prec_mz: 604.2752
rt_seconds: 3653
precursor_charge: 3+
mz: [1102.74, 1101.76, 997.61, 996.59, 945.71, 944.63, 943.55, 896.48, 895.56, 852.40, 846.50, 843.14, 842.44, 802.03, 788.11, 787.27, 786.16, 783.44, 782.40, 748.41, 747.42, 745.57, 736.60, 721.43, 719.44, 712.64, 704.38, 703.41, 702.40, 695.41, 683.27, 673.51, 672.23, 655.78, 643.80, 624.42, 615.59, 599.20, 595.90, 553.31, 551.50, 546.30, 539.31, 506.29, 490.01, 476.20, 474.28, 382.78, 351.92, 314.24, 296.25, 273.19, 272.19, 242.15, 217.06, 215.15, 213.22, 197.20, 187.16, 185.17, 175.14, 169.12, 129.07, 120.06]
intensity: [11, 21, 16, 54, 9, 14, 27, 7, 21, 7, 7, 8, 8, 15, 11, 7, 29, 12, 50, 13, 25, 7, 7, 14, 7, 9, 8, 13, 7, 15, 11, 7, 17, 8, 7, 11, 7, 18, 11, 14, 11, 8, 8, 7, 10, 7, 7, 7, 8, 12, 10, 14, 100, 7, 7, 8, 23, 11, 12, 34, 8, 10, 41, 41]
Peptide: SEAM(ox)ANTFPVC(cam)ISDPR
Confidence: very high
Chemical formula: C75H119N21O27S2 | Theoretical neutral mass: 1809.8026 Da | Explained intensity: 29% | Cleavages seen: 9 of 15 | Protein match: Protein kinase (TGME49_231070, S8F667) | Location: 538-553 | Organism: Toxoplasma gondii | Precursor neutral mass: 1809.804 Da | Stretches of unproven order: S1-E2, A3-A5, N6-T7, C11-I12, S13-D14
Fragment annotation: y2+ = 272.19, imm. F = 120.06, y8+ = 943.55, y6+ = 747.42, y8+ isotope = 944.63, b7+ = 721.43, b7-H2O+ = 703.41, y6+ isotope = 748.41, y1+ = 175.14, y4+ = 474.28, b2+ = 217.06, y7+ = 846.50, b5+ = 506.29

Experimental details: The sample analysed here came from Toxoplasma gondii. The peptides result from digestion with trypsin. Spectrometer: Orbitrap Eclipse. Fragment tolerance: 0.5 m/z.